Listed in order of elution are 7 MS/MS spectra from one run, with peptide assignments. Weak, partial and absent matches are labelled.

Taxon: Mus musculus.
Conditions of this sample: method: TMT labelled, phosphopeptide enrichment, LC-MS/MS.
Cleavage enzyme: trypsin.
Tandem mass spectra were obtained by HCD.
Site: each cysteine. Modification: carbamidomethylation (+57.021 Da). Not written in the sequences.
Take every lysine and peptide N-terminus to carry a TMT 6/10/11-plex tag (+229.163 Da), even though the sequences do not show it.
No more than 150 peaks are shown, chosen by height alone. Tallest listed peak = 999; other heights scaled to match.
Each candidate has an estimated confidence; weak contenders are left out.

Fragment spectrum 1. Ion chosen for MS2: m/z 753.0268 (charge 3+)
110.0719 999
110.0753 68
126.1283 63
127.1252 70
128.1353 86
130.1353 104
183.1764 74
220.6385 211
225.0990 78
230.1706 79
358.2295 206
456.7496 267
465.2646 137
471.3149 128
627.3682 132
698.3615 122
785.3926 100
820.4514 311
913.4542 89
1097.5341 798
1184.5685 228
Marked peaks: 698.3615 = y6; 785.3926 = y7 +S; 913.4542 = y8 +Q; 1097.5341 = y10 +PS; 1184.5685 = y11 +S; 358.2295 = b1 +Q; 471.3149 = b2 +L; 627.3682 = b4-H3PO4; 225.0990 = internal HS; 110.0719 = H immonium; 230.1706 = whole tag; 126.1283 = reporter ion; 127.1252 = reporter ion; 128.1353 = reporter ion; 130.1353 = reporter ion
Shortlist: {"QLSS[Phospho]PNHSPSQSPNQSPR": "leaning", "QLS[Phospho]SPNHSPSQSPNQSPR": "doubtful"}
These differ only in where the modification sits.

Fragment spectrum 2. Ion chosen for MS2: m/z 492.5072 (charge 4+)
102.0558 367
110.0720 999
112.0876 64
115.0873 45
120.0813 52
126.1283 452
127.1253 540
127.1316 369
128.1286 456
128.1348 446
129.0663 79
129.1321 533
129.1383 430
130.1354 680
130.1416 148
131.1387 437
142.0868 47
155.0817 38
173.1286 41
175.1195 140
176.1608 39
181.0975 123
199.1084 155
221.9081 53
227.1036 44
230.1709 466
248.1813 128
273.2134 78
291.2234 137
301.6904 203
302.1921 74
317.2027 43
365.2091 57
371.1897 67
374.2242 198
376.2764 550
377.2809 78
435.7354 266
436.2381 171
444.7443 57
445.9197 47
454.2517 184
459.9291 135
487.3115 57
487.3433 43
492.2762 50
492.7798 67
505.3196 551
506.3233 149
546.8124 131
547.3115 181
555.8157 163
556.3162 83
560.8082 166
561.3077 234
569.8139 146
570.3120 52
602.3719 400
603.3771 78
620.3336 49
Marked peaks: 376.2764 = y1 +K; 505.3196 = y2 +E; 602.3719 = y3 +P; 301.6904 = y3²⁺; 374.2242 = b2 +GS; 487.3115 = y2-H2O; 444.7443 = b7-H3PO4²⁺; 569.8139 = b9-H3PO4²⁺; 199.1084 = internal EP-CO; 227.1036 = internal EP; 102.0558 = E immonium; 110.0720 = H immonium; 112.0876 = R-NH3 immonium; 230.1709 = whole tag; 126.1283 = reporter ion; 127.1253 = reporter ion; 127.1316 = reporter ion; 128.1286 = reporter ion; 128.1348 = reporter ion; 129.1321 = reporter ion; 129.1383 = reporter ion; 130.1354 = reporter ion; 130.1416 = reporter ion; 131.1387 = reporter ion; 302.1921 = y3²⁺ iso1; 377.2809 = y1 iso1; 506.3233 = y2 iso1; 570.3120 = b9-H3PO4²⁺ iso1; 603.3771 = y3 iso1
Shortlist: {"GSTS[Phospho]STRLHEPEK": "tentative", "GSTSS[Phospho]TRLHEPEK": "doubtful", "GST[Phospho]SSTRLHEPEK": "doubtful", "GSTSST[Phospho]RLHEPEK": "doubtful"}
These differ only in where the modification sits.

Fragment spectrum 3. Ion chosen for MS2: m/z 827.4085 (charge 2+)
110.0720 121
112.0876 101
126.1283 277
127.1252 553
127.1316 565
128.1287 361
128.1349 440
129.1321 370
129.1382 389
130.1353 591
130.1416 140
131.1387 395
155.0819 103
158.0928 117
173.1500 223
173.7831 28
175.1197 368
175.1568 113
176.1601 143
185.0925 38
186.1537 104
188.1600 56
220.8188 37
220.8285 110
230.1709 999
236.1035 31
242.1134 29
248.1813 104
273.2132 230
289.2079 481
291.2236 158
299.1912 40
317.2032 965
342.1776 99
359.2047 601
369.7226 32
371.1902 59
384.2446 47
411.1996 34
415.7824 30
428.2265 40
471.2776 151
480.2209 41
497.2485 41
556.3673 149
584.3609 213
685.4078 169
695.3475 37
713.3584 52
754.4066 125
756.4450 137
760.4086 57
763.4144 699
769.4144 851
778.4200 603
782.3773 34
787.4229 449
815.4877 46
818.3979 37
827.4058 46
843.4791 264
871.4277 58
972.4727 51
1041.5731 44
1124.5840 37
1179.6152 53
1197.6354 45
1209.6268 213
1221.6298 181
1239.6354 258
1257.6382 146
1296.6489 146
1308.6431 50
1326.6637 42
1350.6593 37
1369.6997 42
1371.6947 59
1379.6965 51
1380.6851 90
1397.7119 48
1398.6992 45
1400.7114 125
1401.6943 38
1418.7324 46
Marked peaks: 175.1197 = y1 +R; 359.2047 = y3 +PS; 317.2032 = b1 +S; 471.2776 = b3 +PG; 584.3609 = b4 +L; 685.4078 = b5 +T; 756.4450 = b6 +A; 843.4791 = b7 +S; 1041.5731 = b9 +PT; 158.0928 = y1-NH3; 342.1776 = y3-NH3; 428.2265 = y4-H3PO4; 713.3584 = y7-H3PO4; 871.4277 = y9-H3PO4; 972.4727 = y10-H3PO4; 1239.6354 = y13-H3PO4; 1197.6354 = b11-H3PO4; 289.2079 = a1; 556.3673 = a4; 815.4877 = a7; 778.4200 = precursor-H3PO4²⁺; 818.3979 = precursor-H2O²⁺; 827.4058 = precursor²⁺; 155.0819 = internal PG; 185.0925 = internal SP; 112.0876 = R-NH3 immonium; 230.1709 = whole tag; 126.1283 = reporter ion; 127.1252 = reporter ion; 127.1316 = reporter ion; 128.1287 = reporter ion; 128.1349 = reporter ion; 129.1321 = reporter ion; 129.1382 = reporter ion; 130.1353 = reporter ion; 130.1416 = reporter ion; 131.1387 = reporter ion
Shortlist: {"SPGLTASPTSS[Phospho]PSR": "fairly confident"}
Precursor mass error: +3.1 ppm
Share of listed intensity explained: 65%
Backbone bonds with an ion: 9 of 13
Residues whose order the peaks leave open: P2-G3, P8-T9, S10-S11, P12-S13

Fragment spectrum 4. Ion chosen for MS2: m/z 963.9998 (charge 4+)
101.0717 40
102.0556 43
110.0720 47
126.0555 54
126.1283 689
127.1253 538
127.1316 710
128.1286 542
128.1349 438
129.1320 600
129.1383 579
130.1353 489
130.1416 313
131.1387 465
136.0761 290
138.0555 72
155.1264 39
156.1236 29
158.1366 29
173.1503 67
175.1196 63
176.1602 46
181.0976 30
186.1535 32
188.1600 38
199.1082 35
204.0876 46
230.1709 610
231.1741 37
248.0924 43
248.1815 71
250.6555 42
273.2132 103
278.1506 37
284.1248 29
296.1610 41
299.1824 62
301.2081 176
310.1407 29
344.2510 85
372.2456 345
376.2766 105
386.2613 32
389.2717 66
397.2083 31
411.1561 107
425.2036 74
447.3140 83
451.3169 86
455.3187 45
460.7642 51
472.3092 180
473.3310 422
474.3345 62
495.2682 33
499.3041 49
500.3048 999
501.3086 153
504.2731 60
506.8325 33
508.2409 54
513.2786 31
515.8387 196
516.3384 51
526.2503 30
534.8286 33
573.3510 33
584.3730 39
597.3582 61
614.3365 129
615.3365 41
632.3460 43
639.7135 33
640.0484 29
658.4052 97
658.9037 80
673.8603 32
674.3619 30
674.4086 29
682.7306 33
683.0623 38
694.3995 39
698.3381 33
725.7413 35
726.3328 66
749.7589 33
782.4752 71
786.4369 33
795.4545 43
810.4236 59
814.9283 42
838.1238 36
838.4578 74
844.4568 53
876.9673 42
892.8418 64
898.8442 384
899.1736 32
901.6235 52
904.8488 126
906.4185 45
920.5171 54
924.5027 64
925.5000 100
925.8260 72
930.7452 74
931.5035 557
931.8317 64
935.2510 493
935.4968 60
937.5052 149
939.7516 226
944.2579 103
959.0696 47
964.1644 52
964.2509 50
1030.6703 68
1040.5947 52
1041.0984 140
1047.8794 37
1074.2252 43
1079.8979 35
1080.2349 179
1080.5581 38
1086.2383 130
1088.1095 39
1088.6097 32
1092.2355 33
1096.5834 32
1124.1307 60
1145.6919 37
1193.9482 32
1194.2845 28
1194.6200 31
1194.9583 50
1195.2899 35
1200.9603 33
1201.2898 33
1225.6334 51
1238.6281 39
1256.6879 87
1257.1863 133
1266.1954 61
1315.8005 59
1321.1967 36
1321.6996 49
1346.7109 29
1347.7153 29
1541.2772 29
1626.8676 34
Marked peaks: 376.2766 = y1 +K; 473.3310 = y2 +P; 901.6235 = y4 +AK; 451.3169 = y4²⁺; 1030.6703 = y5 +E; 515.8387 = y5²⁺; 1145.6919 = y6 +D; 573.3510 = y6²⁺; 1315.8005 = y8 +AV; 658.4052 = y8²⁺; 959.0696 = y11²⁺ +EKD; 639.7135 = y11³⁺; 682.7306 = y12³⁺ +E; 1088.1095 = y13²⁺ +E; 725.7413 = y13³⁺; 301.2081 = b1 +A; 372.2456 = b2 +A; 500.3048 = b3 +Q; 597.3582 = b4 +P; 795.4545 = b6 +PT; 924.5027 = b7 +E; 1096.5834 = b9 +TA; 1225.6334 = b10 +E; 455.3187 = y2-H2O; 506.8325 = y5-H2O²⁺; 273.2132 = a1; 344.2510 = a2; 472.3092 = a3; 278.1506 = internal PPT-H2O; 296.1610 = internal PPT; 425.2036 = internal PPTE; 526.2503 = internal PPTET; 101.0717 = Q immonium; 102.0556 = E immonium; 230.1709 = whole tag; 126.1283 = reporter ion; 127.1253 = reporter ion; 127.1316 = reporter ion; 128.1286 = reporter ion; 128.1349 = reporter ion; 129.1320 = reporter ion; 129.1383 = reporter ion; 130.1353 = reporter ion; 130.1416 = reporter ion; 131.1387 = reporter ion; 231.1741 = whole tag iso1; 474.3345 = y2 iso1; 501.3086 = b3 iso1; 516.3384 = y5²⁺ iso1; 640.0484 = y11³⁺ iso1; 658.9037 = y8²⁺ iso1; 683.0623 = y12³⁺ iso1; 1088.6097 = y13²⁺ iso1
Shortlist: {"AAQPPTETAESS[Phospho]QAEEEKDAVDEAKPK": "doubtful", "AAQPPTET[Phospho]AESSQAEEEKDAVDEAKPK": "doubtful", "AAQPPTETAES[Phospho]SQAEEEKDAVDEAKPK": "doubtful"}
These differ only in where the modification sits.

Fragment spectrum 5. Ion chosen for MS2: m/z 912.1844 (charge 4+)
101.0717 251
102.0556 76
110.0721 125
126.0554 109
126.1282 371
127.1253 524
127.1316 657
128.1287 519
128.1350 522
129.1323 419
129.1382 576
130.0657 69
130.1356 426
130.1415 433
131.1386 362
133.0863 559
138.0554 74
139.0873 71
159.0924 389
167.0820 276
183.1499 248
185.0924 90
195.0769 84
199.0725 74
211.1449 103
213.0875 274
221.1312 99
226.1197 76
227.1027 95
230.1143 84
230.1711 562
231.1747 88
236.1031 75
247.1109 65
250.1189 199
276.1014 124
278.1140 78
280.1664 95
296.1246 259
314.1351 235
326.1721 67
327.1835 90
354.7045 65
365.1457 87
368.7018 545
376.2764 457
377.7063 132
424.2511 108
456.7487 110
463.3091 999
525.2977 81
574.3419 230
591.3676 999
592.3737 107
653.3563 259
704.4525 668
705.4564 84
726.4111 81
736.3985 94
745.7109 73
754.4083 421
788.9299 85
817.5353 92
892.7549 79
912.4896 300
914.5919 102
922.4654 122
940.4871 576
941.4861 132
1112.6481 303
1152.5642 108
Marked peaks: 376.2764 = y1 +K; 463.3091 = y2 +S; 591.3676 = y3 +Q; 704.4525 = y4 +L; 817.5353 = y5 +L; 914.5919 = y6 +P; 424.2511 = b2 +GH; 525.2977 = b3 +T; 653.3563 = b4 +Q; 327.1835 = b4²⁺; 754.4083 = b5 +T; 377.7063 = b5²⁺; 940.4871 = b6 +W; 1152.5642 = b8 +PD; 574.3419 = y3-NH3; 1112.6481 = y8-H3PO4; 736.3985 = b5-H2O; 368.7018 = b5-H2O²⁺; 726.4111 = a5; 912.4896 = a6; 183.1499 = internal PL-CO; 185.0924 = internal PD-CO; 211.1449 = internal PL; 213.0875 = internal PD; 227.1027 = internal PE; 230.1143 = internal TQ; 247.1109 = internal VM[Oxidation]; 276.1014 = internal M[Oxidation]Q; 296.1246 = internal PDT-H2O; 314.1351 = internal PDT; 326.1721 = internal PEV; 101.0717 = Q immonium; 102.0556 = E immonium; 110.0721 = H immonium; 159.0924 = W immonium; 230.1711 = whole tag; 126.1282 = reporter ion; 127.1253 = reporter ion; 127.1316 = reporter ion; 128.1287 = reporter ion; 128.1350 = reporter ion; 129.1323 = reporter ion; 129.1382 = reporter ion; 130.1356 = reporter ion; 130.1415 = reporter ion; 131.1386 = reporter ion; 231.1747 = whole tag iso1; 592.3737 = y3 iso1; 705.4564 = y4 iso1; 941.4861 = b6 iso1
Shortlist: {"GHTQTWPDTSS[Phospho]PEVM[Oxidation]QTQVES[Phospho]PLLQSK": "tentative", "GHTQTWPDTS[Phospho]SPEVM[Oxidation]QTQVES[Phospho]PLLQSK": "doubtful", "GHTQTWPDTS[Phospho]S[Phospho]PEVM[Oxidation]QTQVESPLLQSK": "doubtful", "GHTQTWPDT[Phospho]SSPEVM[Oxidation]QTQVES[Phospho]PLLQSK": "doubtful"}
These differ only in where the modification sits.

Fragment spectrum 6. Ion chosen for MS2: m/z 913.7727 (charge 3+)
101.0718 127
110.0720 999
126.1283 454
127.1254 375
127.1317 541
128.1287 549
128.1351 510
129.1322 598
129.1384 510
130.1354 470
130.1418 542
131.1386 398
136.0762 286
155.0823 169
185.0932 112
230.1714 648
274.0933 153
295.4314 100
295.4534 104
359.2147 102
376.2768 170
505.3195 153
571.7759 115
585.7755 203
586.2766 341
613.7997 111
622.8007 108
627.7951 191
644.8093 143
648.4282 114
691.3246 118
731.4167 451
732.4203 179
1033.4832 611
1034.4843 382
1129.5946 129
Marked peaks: 376.2768 = y1 +K; 505.3195 = y2 +E; 731.4167 = y4 +PE; 359.2147 = b1 +E; 1033.4832 = b8; 585.7755 = b9²⁺ +H; 1129.5946 = y8-H3PO4; 691.3246 = b11-H2O²⁺; 101.0718 = Q immonium; 110.0720 = H immonium; 230.1714 = whole tag; 126.1283 = reporter ion; 127.1254 = reporter ion; 127.1317 = reporter ion; 128.1287 = reporter ion; 128.1351 = reporter ion; 129.1322 = reporter ion; 129.1384 = reporter ion; 130.1354 = reporter ion; 130.1418 = reporter ion; 131.1386 = reporter ion; 732.4203 = y4 iso1; 1034.4843 = b8 iso1
Shortlist: {"EVCVSGGDHTQLTDLS[Phospho]PEEK": "leaning", "EVCVSGGDHTQLT[Phospho]DLSPEEK": "doubtful", "EVCVSGGDHT[Phospho]QLTDLSPEEK": "doubtful"}
These differ only in where the modification sits.

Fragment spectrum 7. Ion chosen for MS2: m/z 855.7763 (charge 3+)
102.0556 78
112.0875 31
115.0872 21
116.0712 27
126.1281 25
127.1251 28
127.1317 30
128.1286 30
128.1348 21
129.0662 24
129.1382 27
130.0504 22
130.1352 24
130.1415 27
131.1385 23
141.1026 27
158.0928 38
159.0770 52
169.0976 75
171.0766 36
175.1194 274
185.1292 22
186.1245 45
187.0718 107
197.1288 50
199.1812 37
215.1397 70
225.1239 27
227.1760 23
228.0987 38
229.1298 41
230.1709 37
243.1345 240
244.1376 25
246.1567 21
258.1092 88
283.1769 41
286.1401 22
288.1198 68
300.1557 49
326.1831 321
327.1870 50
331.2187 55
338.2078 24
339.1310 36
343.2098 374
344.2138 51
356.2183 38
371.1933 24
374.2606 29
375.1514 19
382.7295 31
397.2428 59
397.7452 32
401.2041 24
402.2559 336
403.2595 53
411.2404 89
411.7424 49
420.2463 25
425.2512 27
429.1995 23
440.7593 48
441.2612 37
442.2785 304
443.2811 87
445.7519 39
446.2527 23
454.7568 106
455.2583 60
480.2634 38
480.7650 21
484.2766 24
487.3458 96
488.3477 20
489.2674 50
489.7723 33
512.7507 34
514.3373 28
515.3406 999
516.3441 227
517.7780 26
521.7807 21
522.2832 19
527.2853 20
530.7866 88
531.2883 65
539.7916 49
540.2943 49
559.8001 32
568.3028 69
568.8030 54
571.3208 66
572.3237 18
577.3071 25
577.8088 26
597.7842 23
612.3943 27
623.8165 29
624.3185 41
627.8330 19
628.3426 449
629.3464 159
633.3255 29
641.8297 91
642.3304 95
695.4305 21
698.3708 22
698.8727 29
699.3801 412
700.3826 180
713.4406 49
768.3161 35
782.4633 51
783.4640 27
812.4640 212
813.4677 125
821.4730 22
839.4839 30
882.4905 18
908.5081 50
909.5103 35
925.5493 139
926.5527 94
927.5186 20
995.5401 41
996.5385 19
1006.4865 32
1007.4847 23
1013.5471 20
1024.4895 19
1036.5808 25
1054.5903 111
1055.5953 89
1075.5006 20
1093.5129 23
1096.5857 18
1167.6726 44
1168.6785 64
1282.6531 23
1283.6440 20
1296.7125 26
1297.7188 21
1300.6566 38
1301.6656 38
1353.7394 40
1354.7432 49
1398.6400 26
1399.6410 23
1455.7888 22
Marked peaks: 175.1194 = y1 +R; 246.1567 = y2 +A; 343.2098 = y3 +P; 442.2785 = y4 +V; 571.3208 = y5 +E; 628.3426 = y6 +G; 699.3801 = y7 +A; 812.4640 = y8 +L; 925.5493 = y9 +L; 1054.5903 = y10 +E; 1167.6726 = y11 +L; 1296.7125 = y12 +E; 1353.7394 = y13 +G; 331.2187 = b1 +T; 402.2559 = b2 +A; 515.3406 = b3 +L; 612.3943 = b4 +P; 713.4406 = b5 +T; 1024.4895 = b8 +S[Phospho]GS; 1398.6400 = b12; 158.0928 = y1-NH3; 229.1298 = y2-NH3; 326.1831 = y3-NH3; 425.2512 = y4-NH3; 1036.5808 = y10-H2O; 695.4305 = b5-H2O; 782.4633 = b6-H3PO4; 839.4839 = b7-H3PO4; 1006.4865 = b8-H2O; 1013.5471 = b9-H3PO4; 1093.5129 = b9-H2O; 1300.6566 = b12-H3PO4; 374.2606 = a2; 487.3458 = a3; 129.0662 = internal AG; 141.1026 = internal PA-CO; 159.0770 = internal TG; 169.0976 = internal PA; 185.1292 = internal AL; 187.0718 = internal GE; 197.1288 = internal VP; 199.1812 = internal LL-CO; 215.1397 = internal EL-CO; 225.1239 = internal EL-H2O; 227.1760 = internal LL; 243.1345 = internal EL; 258.1092 = internal AGE; 286.1401 = internal GEV; 288.1198 = internal TGE; 300.1557 = internal GEL; 338.2078 = internal LEL-H2O; 356.2183 = internal LEL; 371.1933 = internal LAGE; 375.1514 = internal STGE; 401.2041 = internal TGEL; 429.1995 = internal GELE; 102.0556 = E immonium; 112.0875 = R-NH3 immonium; 230.1709 = whole tag; 126.1281 = reporter ion; 127.1251 = reporter ion; 127.1317 = reporter ion; 128.1286 = reporter ion; 128.1348 = reporter ion; 129.1382 = reporter ion; 130.1352 = reporter ion; 130.1415 = reporter ion; 131.1385 = reporter ion; 244.1376 = internal EL iso1; 327.1870 = y3-NH3 iso1; 344.2138 = y3 iso1; 403.2595 = b2 iso1; 443.2811 = y4 iso1; 488.3477 = a3 iso1; 516.3441 = b3 iso1; 572.3237 = y5 iso1; 629.3464 = y6 iso1; 700.3826 = y7 iso1; 783.4640 = b6-H3PO4 iso1; 813.4677 = y8 iso1; 926.5527 = y9 iso1; 1007.4847 = b8-H2O iso1; 1055.5953 = y10 iso1; 1297.7188 = y12 iso1; 1301.6656 = b12-H3PO4 iso1; 1354.7432 = y13 iso1; 1399.6410 = b12 iso1
Shortlist: {"TALPTS[Phospho]GSSTGELELLAGEVPAR": "fairly confident"}
Precursor mass error: +5.2 ppm
Share of listed intensity explained: 76%
Backbone bonds with an ion: 19 of 22
Residues whose order the peaks leave open: S6-S8, S9-T10